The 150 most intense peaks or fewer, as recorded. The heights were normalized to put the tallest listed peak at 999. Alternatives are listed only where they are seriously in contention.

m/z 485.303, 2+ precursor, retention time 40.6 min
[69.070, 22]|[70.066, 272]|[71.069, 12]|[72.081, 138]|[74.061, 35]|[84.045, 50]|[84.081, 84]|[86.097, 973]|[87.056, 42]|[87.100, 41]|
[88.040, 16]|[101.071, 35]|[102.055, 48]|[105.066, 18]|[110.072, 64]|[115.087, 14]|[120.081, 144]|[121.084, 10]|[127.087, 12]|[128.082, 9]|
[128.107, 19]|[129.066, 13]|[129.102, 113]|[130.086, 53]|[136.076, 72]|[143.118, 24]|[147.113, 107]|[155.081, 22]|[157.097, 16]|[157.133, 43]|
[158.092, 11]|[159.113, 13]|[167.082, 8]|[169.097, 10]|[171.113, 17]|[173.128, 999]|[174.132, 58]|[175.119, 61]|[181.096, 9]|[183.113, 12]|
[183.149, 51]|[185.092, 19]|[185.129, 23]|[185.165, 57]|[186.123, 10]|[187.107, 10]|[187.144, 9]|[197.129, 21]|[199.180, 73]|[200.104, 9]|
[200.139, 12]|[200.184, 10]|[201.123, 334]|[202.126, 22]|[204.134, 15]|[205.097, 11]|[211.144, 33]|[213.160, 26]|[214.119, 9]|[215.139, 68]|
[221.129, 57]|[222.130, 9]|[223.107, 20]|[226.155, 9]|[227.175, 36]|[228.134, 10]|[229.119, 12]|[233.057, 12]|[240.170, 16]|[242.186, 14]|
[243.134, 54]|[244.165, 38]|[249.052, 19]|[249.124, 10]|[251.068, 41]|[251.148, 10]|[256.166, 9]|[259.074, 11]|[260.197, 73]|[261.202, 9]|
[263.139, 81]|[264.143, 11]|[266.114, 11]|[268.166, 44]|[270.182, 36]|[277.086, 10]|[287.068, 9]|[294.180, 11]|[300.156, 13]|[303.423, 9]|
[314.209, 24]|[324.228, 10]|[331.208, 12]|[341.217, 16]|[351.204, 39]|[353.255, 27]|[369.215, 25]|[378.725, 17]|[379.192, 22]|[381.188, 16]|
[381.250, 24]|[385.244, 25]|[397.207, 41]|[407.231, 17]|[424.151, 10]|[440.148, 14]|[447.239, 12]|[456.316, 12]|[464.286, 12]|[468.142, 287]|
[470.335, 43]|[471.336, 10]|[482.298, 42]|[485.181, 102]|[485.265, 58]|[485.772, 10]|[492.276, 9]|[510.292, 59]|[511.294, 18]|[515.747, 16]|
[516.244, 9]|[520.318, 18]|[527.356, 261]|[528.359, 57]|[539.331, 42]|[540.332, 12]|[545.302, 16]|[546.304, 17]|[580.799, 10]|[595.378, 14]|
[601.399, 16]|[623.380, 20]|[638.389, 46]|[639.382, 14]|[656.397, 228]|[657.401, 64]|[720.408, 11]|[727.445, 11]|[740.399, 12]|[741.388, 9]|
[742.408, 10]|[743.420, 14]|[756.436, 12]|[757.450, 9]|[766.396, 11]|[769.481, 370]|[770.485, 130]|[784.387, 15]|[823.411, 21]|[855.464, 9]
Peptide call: SIIEGPIIK [99%]
Elemental formula: C45H80N10O13 | Calculated monoisotopic mass: 968.5906 Da | Intensity explained: 65% | Backbone bonds with an ion: 6 of 8 | Species: Homo sapiens | Precursor neutral mass: 968.591 Da
Fragment assignments: 173.128: a2, 86.097: imm L/I, 769.481: y7, 201.123: b2, 70.066: imm P, 527.356: y5, 656.397: y6, 770.485: y7 13C, 129.102: y1-H2O, 147.113: y1, 84.081: imm K-NH3, 199.180: internal II-CO, 260.197: y2, 215.139: internal IE-CO, 657.401: y6 13C, 174.132: a2 13C, 528.359: y5 13C, 243.134: internal IE, 130.086: y1-NH3, 183.149: internal PI-CO, 84.045: imm E-H2O, 102.055: imm E, 638.389: y6-H2O, 268.166: internal GPI, 470.335: y4, 87.100: imm L/I 13C, 397.207: internal IEGP, 227.175: internal II, 211.144: internal PI, 385.244: y7++, 381.250: internal GPII, 314.209: b3, 202.126: b2 13C, 155.081: internal GP, 242.186: y2-H2O, 300.156: internal IEG, 127.087: internal GP-CO, 71.069: imm P 13C, 183.113: b2-H2O, 471.336: y4 13C, 324.228: internal PII, 200.184: internal II-CO 13C, 261.202: y2 13C

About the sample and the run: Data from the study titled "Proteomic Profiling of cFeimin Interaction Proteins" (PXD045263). Taxon: Homo sapiens. Sample conditions: strain: HSkMC; material: skeletal muscle cells; genotype: overexpression of Flag-tagged cFeimin; treatment: adenoviral infection; bait Flag-cFeimin; time: 48 h differentiation; extract: anti-Flag (DYKDDDK) agarose pull-down; fraction: gel region 75-150 kDa. Digestion of the proteins employed trypsin. Tandem mass spectra were obtained on Orbitrap Fusion by means of HCD fragmentation.